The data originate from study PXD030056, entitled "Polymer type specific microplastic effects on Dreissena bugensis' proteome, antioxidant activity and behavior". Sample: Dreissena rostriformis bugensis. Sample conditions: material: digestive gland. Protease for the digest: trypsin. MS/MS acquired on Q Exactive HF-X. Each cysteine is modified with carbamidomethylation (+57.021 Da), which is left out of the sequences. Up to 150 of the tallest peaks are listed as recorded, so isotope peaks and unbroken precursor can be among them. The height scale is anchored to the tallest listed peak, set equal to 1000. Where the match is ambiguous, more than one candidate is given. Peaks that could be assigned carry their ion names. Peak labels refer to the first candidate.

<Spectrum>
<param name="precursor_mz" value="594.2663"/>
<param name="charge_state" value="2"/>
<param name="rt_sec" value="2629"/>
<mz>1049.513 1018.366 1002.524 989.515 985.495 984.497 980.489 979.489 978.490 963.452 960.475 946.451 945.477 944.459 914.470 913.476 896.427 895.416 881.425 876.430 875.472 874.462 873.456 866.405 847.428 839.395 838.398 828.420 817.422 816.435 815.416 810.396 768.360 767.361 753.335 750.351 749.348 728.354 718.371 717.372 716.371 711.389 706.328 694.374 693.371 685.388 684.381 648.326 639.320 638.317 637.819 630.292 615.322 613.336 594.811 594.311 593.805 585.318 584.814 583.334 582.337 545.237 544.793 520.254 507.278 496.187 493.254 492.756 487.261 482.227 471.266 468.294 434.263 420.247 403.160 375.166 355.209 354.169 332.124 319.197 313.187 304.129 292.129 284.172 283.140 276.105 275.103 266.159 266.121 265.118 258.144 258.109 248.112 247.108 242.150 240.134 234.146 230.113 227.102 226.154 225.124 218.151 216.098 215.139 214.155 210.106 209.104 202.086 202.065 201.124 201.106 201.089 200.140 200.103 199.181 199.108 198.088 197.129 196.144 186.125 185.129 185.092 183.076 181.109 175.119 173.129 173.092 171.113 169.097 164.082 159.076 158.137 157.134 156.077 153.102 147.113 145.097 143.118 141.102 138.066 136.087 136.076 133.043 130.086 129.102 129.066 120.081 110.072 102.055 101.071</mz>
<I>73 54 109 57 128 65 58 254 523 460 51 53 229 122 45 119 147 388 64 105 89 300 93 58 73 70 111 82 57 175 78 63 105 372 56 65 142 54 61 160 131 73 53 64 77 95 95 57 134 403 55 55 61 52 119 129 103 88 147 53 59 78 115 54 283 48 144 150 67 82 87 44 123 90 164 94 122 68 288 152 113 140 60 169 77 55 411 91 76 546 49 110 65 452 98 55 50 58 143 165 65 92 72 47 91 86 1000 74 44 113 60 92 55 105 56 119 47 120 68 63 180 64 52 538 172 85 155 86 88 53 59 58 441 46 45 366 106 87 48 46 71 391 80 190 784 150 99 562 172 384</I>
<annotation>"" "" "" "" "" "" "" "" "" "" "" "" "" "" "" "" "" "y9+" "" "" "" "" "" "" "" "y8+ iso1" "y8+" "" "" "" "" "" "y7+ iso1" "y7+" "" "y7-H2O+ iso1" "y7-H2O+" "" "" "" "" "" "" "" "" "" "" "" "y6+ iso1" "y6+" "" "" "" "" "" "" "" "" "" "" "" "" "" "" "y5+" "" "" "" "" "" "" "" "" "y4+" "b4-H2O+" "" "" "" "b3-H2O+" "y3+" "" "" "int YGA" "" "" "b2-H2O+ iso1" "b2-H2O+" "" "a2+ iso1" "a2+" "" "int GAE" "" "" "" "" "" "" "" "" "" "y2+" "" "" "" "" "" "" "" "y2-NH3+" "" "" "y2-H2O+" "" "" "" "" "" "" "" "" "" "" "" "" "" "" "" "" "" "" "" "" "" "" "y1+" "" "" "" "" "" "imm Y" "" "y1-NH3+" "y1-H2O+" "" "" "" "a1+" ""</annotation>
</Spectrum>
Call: EYGAEMSTTAK
Certainty: 0.99
Formula: C49H78N12O20S
Share of listed intensity explained: 30%
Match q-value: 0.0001
Source protein: Hcy-binding domain-containing protein (DPMN_046092, A0A9D4D674)
Location: 332-342
Precursor neutral mass: 1186.518 Da